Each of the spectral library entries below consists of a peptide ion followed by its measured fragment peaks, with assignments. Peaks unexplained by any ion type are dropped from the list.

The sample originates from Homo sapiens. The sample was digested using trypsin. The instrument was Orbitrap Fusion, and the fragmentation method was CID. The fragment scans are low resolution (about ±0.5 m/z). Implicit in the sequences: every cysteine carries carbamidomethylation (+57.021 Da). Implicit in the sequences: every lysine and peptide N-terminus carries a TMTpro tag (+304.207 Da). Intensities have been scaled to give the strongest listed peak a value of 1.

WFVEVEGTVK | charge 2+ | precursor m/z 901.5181
451.31	1.00 [y1]
491.32	0.57 [b1]
550.36	0.23 [y2]
610.24	0.14 [a2]
638.33	0.35 [b2]
651.40	0.14 [y3]
708.42	0.65 [y4]
737.44	0.46 [b3]
837.51	0.53 [y5]
866.51	0.80 [b4]
892.58	0.61 [parent-H2O^2]
936.59	0.45 [y6]
965.57	0.48 [b5]
966.57	0.19 [b5 13C]
1065.60	0.45 [y7]
1094.61	0.77 [b6]
1095.59	0.27 [b6 13C]
1164.75	0.28 [y8]
1234.65	0.16 [b8-H2O]
1252.69	0.27 [b8]
1311.78	0.63 [y9]
1333.67	0.47 [b9-H2O]
1334.75	0.15 [b9-H2O 13C]
1351.72	0.20 [b9]
Confidence: 0.99

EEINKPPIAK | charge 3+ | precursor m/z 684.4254
415.48	0.16 [y5^2]
451.35	0.10 [y1]
522.33	0.25 [y2]
523.27	0.03 [y2 13C]
611.95	1.00 [b5^2]
631.63	0.10 [y6^2]
660.48	0.13 [b6^2]
732.42	0.11 [y4]
733.55	0.03 [y4 13C]
745.30	0.11 [y8^2]
765.67	0.30 [b8^2]
790.53	0.08 [b4]
809.75	0.10 [y9^2]
829.58	0.54 [y5]
830.52	0.14 [y5 13C]
1222.77	0.06 [b5]
1223.79	0.04 [b5 13C]
Confidence: 0.99

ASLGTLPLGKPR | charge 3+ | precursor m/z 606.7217
376.23	0.22 [b1]
486.54	1.00 [y6^2]
576.50	0.24 [b3]
600.94	0.46 [parent-H2O^3]
622.20	0.15 [y9^2]
716.47	0.19 [b5-H2O]
722.20	0.43 [y11^2]
734.48	0.30 [b5]
735.38	0.11 [b5 13C]
774.07	0.34 [b10^2]
847.55	0.53 [b6]
848.55	0.17 [b6 13C]
971.65	0.77 [y6]
972.71	0.25 [y6 13C]
1057.71	0.11 [b8]
1242.81	0.09 [y9]
Confidence: 0.99

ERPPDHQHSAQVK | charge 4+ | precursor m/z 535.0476
450.34	0.88 [b5^2]
451.36	1.00 [y1]
452.27	0.21 [y1 13C]
463.77	0.50 [b9^3]
487.39	0.66 [y6^2]
550.40	0.43 [y2]
563.29	0.54 [b12^3]
583.12	0.21 [b7^2]
620.09	0.35 [y8^2]
651.62	0.46 [b8^2]
678.48	0.19 [y3]
679.47	0.08 [y3 13C]
730.60	0.28 [b10^2]
749.49	0.11 [y4]
794.70	0.10 [b11^2]
Confidence: 0.99